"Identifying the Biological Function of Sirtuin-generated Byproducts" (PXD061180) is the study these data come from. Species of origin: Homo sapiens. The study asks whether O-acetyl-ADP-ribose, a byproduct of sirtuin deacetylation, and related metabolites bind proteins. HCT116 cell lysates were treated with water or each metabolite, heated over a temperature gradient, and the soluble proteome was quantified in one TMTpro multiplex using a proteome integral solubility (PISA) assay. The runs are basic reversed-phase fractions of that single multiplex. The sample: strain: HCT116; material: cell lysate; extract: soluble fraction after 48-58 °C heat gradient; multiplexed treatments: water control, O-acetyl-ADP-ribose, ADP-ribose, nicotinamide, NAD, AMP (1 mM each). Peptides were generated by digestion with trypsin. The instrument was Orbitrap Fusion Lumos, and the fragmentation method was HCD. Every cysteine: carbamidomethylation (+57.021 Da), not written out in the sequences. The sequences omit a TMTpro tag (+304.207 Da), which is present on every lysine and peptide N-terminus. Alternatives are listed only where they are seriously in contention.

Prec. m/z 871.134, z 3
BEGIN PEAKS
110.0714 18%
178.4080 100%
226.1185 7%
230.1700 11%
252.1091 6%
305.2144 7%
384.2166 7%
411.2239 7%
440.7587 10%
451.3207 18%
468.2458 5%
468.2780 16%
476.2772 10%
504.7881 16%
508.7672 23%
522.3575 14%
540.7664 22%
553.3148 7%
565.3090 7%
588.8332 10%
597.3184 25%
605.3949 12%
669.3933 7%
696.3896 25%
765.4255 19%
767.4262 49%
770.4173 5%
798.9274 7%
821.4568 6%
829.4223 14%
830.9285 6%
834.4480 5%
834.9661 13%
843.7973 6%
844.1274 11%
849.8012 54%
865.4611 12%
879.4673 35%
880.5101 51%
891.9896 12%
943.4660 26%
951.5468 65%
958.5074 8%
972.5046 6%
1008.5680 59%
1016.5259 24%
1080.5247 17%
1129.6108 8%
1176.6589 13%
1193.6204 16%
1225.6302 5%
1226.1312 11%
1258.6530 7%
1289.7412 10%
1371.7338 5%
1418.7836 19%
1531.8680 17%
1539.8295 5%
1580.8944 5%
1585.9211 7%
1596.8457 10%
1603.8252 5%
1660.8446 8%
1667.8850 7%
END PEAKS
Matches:
1. YEVALAGPALELHNCM[Oxidation]AK, 99%
Modified residues: oxidation on M16; Monoisotopic mass: 2610.3795 Da; Share of listed intensity explained: 75%; Source protein: BRISC and BRCA1-A complex member 1 (BABAM1, Q9NWV8); Protein positions: 280-297; Residues the ladder does not order: P8-A9
Fragment ions: 451.3207 y1, 522.3575 y2, 669.3933 y3, 829.4223 y4, 943.4660 y5, 1080.5247 y6, 540.7664 y6^2, 1603.8252 y11, 1660.8446 y12, 830.9285 y12^2, 958.5074 y15^2, 468.2780 b1, 597.3184 b2, 696.3896 b3, 767.4262 b4, 880.5101 b5, 951.5468 b6, 1008.5680 b7, 1176.6589 b9, 1289.7412 b10, 1418.7836 b11, 1531.8680 b12, 834.9661 b13^2, 891.9896 b14^2, 605.3949 y3-CH4SO, 765.4255 y4-CH4SO, 879.4673 y5-CH4SO, 1016.5259 y6-CH4SO, 508.7672 y6-CH4SO^2, 1129.6108 y7-CH4SO, 1258.6530 y8-CH4SO, 1371.7338 y9-CH4SO, 1539.8295 y11-CH4SO, 1596.8457 y12-CH4SO, 798.9274 y12-CH4SO^2, 1667.8850 y13-CH4SO, 849.8012 p-CH4SO^3, 865.4611 p-NH3^3, 226.1185 int(AGP), 252.1091 int(HN), 411.2239 int(PALE), 110.0714 immonium H, 305.2144 intact tag